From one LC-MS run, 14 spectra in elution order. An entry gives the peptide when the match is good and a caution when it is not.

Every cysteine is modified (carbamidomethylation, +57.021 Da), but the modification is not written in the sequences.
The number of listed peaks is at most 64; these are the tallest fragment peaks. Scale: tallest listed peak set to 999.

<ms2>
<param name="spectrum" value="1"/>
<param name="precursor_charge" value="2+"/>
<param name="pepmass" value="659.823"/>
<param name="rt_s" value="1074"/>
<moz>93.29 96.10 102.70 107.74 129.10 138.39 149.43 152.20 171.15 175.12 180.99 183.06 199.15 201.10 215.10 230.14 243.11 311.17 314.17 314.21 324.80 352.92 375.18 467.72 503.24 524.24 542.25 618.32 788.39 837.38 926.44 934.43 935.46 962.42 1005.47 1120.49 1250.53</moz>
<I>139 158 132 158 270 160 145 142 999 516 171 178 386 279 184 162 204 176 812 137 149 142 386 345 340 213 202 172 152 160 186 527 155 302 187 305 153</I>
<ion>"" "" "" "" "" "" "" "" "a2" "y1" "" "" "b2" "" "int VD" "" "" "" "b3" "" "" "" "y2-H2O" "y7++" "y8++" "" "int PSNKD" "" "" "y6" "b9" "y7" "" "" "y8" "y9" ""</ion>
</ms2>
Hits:
1. VVDAPSNKDW[+31.9898]R | probable
Mods: dioxidation on W10 | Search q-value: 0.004

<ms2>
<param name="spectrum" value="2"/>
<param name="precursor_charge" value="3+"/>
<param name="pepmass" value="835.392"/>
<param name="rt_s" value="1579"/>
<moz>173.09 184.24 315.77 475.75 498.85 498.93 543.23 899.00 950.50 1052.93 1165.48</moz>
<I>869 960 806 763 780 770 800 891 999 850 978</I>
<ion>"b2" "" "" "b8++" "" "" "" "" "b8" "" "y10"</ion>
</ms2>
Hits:
1. TALIEREHIGGCCVNEGCTPTK selected as M+2 | uncertain

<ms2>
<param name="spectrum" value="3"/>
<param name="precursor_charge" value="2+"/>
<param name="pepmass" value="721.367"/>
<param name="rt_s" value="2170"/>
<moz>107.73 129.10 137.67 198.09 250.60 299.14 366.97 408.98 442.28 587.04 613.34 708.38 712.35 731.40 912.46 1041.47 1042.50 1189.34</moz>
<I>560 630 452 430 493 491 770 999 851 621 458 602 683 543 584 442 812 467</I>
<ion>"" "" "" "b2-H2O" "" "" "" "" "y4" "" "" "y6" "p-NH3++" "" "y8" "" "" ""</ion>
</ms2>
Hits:
1. QSAIEGFHEPLGR selected as M+1 | probable
Mods: none | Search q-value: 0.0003

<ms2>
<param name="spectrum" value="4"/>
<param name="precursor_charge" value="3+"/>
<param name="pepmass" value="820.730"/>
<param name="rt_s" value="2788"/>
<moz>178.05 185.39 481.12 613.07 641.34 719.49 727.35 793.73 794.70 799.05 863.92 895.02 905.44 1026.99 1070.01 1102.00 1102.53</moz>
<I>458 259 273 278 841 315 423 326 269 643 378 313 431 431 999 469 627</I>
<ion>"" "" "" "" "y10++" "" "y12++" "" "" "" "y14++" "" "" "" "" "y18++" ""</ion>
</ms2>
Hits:
1. KQSELM[+15.9949]SWGDNFYRVPQTTR selected as M+1 | uncertain

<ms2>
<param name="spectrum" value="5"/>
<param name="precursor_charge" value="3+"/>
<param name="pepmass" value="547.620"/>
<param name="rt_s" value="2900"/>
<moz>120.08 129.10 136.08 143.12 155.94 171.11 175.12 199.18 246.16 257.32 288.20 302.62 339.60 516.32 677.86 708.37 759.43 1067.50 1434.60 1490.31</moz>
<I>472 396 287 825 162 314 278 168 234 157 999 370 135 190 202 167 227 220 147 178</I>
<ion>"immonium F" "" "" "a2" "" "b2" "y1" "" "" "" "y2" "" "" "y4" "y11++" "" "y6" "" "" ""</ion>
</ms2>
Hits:
1. AVDPFDHVKDIDIR selected as M+1 | probable
Mods: none | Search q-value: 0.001

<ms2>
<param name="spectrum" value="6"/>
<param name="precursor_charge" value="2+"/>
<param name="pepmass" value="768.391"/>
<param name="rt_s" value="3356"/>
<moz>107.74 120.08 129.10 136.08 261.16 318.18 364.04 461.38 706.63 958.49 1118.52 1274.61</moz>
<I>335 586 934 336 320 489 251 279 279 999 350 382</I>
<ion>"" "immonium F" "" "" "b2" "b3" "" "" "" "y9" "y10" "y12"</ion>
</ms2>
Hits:
1. FLGVCPNSDVISAR selected as M+1 | probable
Mods: only the fixed ones | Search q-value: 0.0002

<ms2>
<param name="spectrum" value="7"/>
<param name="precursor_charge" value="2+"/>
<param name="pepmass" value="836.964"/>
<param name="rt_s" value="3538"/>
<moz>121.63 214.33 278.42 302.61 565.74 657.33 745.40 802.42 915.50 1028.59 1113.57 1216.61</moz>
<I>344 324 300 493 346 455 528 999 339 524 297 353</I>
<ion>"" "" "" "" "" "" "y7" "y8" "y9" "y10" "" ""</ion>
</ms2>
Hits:
1. LDSTQVLIGPGIETTK selected as M+1 | probable
Mods: none | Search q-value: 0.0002

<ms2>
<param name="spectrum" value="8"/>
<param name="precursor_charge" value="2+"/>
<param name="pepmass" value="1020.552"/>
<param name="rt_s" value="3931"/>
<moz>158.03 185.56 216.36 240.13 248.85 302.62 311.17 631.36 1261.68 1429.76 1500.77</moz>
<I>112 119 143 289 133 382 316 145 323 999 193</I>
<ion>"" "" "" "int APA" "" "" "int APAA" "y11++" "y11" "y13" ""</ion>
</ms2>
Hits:
1. VEAPAAAPAPQLSGLQLYSR selected as M+1 | uncertain

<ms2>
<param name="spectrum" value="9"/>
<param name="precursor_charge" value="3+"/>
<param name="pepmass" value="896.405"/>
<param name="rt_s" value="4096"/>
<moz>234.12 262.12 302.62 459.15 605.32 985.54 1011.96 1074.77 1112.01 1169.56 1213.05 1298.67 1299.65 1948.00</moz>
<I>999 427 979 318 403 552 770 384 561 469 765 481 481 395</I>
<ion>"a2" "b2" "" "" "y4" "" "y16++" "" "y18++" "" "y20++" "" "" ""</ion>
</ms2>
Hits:
1. NFSDSLSSFHNRCEVVSDLMWR selected as M+1 | uncertain
2. N[+0.9840]FSDSLSSFHNRCEVVSDLMWR | outside chance
A deamidated peptide is hard to tell from a heavier isotope of the unmodified one.

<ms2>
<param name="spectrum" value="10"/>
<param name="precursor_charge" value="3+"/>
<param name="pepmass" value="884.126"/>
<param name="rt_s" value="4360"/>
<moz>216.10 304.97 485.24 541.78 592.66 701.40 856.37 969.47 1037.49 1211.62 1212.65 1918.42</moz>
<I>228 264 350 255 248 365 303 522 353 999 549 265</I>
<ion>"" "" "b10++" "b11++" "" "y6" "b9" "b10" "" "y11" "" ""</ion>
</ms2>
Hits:
1. ARQGDAGEALLADAVGPDQINEIVAR selected as M+1 | uncertain

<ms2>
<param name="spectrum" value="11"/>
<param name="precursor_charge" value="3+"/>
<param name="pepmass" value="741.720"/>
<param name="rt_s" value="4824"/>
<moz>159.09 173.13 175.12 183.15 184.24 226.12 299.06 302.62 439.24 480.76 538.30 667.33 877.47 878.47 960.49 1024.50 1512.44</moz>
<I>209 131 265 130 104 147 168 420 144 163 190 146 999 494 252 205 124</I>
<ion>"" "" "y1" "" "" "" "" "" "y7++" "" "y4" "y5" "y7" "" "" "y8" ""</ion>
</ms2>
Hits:
1. TKYTIYESVIM[+15.9949]PIESYLR selected as M+1 | probable
Mods: oxidation on M11 | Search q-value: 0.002

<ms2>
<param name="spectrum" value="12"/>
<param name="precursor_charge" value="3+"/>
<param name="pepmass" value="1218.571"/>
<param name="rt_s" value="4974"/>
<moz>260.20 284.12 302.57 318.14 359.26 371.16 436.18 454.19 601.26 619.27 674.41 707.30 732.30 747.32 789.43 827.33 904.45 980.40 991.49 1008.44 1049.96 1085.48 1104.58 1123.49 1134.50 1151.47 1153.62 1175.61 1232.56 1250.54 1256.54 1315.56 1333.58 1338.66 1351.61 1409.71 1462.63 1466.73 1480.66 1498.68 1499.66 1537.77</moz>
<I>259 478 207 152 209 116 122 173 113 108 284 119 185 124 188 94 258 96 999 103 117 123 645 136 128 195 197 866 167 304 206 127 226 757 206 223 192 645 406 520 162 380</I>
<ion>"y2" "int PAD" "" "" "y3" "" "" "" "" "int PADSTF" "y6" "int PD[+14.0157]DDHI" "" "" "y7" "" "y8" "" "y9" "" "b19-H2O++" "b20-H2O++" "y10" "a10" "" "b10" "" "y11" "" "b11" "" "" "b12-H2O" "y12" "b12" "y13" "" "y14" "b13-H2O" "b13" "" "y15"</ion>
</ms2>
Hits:
1. EIDSPD[+14.0157]DDHIVTFPADSTFAGAYAISDDSEVVLK | outside chance
2. EIDSPDDD[+14.0157]HIVTFPADSTFAGAYAISDDSEVVLK | outside chance
3. EIDSPDD[+14.0157]DHIVTFPADSTFAGAYAISDDSEVVLK | outside chance
4. EID[+14.0157]SPDDDHIVTFPADSTFAGAYAISDDSEVVLK | outside chance
Positional isomers that this scan does not fully resolve.

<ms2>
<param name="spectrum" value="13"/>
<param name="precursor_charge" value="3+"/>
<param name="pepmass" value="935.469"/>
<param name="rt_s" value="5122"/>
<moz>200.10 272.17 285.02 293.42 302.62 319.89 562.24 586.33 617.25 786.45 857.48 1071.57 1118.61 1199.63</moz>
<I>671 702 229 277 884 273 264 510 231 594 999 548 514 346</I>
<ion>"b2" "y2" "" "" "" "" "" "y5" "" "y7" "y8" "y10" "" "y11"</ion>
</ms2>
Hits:
1. AQVSVDMFLFSSQYQDVASLSNLPR selected as M+2 | probable
Mods: none | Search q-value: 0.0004

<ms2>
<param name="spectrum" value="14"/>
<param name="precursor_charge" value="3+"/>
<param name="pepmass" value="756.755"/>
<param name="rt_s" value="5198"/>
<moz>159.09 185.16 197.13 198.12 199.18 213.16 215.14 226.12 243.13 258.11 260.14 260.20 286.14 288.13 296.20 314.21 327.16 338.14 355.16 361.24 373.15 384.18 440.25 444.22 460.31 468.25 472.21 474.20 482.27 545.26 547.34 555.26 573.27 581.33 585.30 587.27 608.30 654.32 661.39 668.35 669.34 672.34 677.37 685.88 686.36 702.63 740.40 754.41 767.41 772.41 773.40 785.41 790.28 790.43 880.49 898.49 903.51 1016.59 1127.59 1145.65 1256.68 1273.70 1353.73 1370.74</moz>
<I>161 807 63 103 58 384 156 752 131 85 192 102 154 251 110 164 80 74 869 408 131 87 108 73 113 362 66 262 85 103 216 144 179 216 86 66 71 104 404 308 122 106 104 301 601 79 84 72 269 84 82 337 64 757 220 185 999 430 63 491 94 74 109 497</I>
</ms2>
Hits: no peptide assigned

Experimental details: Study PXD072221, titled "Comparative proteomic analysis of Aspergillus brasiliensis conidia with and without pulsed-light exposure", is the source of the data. organism=Aspergillus brasiliensis CBS 101740. The sample: strain: CBS 101740; material: conidia; treatment: untreated control; dose: 0 J/cm2. Digestion protease: trypsin. The spectra were recorded on Q Exactive HF.